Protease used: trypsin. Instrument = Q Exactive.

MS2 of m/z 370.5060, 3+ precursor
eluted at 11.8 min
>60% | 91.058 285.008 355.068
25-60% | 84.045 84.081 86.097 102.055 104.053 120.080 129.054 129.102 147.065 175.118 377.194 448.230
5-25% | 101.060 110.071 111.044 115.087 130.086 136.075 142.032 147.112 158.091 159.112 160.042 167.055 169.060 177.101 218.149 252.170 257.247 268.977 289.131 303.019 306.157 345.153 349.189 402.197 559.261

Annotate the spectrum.
175.118 = y1+ +R | 306.157 = y2+ +M | 377.194 = y3+ +A | 448.230 = y4+ +A | 402.197 = b4+ | 158.091 = y1-NH3+ | 289.131 = y2-NH3+ | 559.261 = y5-H2O+ | 84.045 = E-H2O immonium | 84.081 = K-NH3 immonium | 102.055 = E immonium | 104.053 = M immonium

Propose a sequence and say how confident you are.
{"TKGDMEAAMR": 0.99}

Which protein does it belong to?
Na+-translocating membrane potential-generating system MpsC domain-containing protein (NITMOv2_4852, A0A0K2GJU0), residues 6 to 15.

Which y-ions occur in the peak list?
y1, y2, y3 and y4.

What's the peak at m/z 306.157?
The identity of the m/z 306.157 peak is y2+: the last 2 residues (MR), charge 1+.